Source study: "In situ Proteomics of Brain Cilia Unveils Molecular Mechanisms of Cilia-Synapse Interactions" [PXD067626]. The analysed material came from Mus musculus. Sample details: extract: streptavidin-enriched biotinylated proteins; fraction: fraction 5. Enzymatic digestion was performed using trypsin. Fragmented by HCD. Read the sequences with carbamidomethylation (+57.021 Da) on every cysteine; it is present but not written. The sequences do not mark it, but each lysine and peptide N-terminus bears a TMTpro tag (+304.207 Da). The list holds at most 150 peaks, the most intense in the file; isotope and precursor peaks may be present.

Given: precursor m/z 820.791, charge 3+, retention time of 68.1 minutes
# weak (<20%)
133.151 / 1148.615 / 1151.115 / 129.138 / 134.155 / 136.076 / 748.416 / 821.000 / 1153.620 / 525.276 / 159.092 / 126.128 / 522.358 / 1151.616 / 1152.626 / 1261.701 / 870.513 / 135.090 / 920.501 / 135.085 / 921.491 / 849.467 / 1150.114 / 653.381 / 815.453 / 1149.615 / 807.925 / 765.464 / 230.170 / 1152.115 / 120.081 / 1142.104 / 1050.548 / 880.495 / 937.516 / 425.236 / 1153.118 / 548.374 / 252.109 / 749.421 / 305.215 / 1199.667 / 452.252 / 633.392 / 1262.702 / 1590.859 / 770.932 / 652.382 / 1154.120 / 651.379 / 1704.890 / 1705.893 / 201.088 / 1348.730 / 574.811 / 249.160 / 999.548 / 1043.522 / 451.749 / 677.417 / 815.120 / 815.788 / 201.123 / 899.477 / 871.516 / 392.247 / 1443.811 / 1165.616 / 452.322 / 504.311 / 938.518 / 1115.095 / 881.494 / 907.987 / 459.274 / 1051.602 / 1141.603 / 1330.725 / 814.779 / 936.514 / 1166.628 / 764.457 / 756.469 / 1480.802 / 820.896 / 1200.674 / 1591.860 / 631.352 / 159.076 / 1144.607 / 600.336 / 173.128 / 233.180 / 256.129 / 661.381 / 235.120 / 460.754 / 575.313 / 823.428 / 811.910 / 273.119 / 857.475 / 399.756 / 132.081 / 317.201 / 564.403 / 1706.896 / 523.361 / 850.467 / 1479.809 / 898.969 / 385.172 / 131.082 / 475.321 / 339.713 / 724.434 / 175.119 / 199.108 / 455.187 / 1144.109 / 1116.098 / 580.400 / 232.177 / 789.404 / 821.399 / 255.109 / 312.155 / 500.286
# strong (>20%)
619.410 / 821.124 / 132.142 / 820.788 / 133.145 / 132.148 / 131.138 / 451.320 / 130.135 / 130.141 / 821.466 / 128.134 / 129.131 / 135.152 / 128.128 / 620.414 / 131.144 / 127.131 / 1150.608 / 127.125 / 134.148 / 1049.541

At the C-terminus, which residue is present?
Lysine, symbol K.

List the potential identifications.
SLQDTAEVLSLENHPAK - 99%

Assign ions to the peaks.
mz,ion
126.128,reporter ion
127.125,reporter ion
127.131,reporter ion
128.128,reporter ion
128.134,reporter ion
129.131,reporter ion
129.138,reporter ion
130.135,reporter ion
130.141,reporter ion
131.138,reporter ion
131.144,reporter ion
132.142,reporter ion
132.148,reporter ion
133.145,reporter ion
133.151,reporter ion
134.148,reporter ion
134.155,reporter ion
135.152,reporter ion
173.128,int. LS-28
201.088,int. AE
201.123,int. LS
235.120,int. HP
252.109,int. NH
305.215,tag ion
392.247,b1
451.320,y1
452.322,y1+i
500.286,y6(2+)
522.358,y2
523.361,y2+i
600.336,y8(2+)
619.410,y3
620.414,y3+i
633.392,b3
748.416,b4
749.421,b4+i
756.469,y4
770.932,y11(2+)
814.779,parent-18(3+)
815.120,parent-18(3+)+i
815.453,parent-18(3+)+2i
815.788,parent-18(3+)+3i
820.788,parent(3+)
821.124,parent(3+)+i
821.466,a5
849.467,b5
850.467,b5+i
870.513,y5
871.516,y5+i
920.501,b6
921.491,b14(2+)
999.548,y6
1049.541,b7
1050.548,b7+i
1148.615,b8
1149.615,b8+i
1199.667,y8
1200.674,y8+i
1261.701,b9
1262.702,b9+i
1330.725,b10-18
1348.730,b10
1443.811,b11-18
1590.859,b12
1591.860,b12+i
1704.890,b13
1705.893,b13+i
1706.896,b13+2i

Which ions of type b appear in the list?
b1, b3, b4, b5, b6, b7, b8, b9, b10, b12, b13 and b14.

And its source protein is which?
Microtubule-actin cross-linking factor 1, isoforms 1/2/3/4 (Macf1, Q9QXZ0), residues 738 to 754.